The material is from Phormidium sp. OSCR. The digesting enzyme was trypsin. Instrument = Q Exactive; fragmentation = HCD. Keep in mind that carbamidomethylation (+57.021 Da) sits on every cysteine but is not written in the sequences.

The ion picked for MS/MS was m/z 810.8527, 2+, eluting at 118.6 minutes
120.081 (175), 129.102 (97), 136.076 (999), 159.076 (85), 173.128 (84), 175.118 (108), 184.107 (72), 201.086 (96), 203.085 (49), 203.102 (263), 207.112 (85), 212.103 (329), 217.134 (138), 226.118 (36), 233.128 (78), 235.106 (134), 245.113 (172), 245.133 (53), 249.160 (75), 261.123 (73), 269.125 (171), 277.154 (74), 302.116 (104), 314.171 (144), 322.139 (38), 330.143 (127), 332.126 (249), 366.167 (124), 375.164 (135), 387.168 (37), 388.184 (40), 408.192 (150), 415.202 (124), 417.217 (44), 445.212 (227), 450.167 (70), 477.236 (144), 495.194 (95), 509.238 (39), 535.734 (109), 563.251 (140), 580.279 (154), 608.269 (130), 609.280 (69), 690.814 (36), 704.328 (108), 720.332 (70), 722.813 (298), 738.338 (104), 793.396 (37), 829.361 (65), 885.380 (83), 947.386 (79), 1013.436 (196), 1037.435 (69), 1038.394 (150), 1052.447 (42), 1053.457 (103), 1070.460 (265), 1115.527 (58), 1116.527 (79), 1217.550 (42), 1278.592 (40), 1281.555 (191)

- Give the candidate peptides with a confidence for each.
  #1 FPYTTQM[Oxidation]QGPNYAS (99%)

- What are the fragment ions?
  120.081 (immonium F); 136.076 (immonium Y); 159.076 (y2-H2O); 217.134 (a2); 269.125 (GPN internal); 322.139 (y3-H2O); 366.167 (YTT internal); 375.164 (PNY internal); 408.192 (b3); 509.238 (b4); 608.269 (y6); 720.332 (b6-H2O); 738.338 (b6); 885.380 (b7); 1013.436 (b8); 1052.447 (b9-H2O); 1070.460 (b9); 1217.550 (b11-CH4SO); 1281.555 (b11)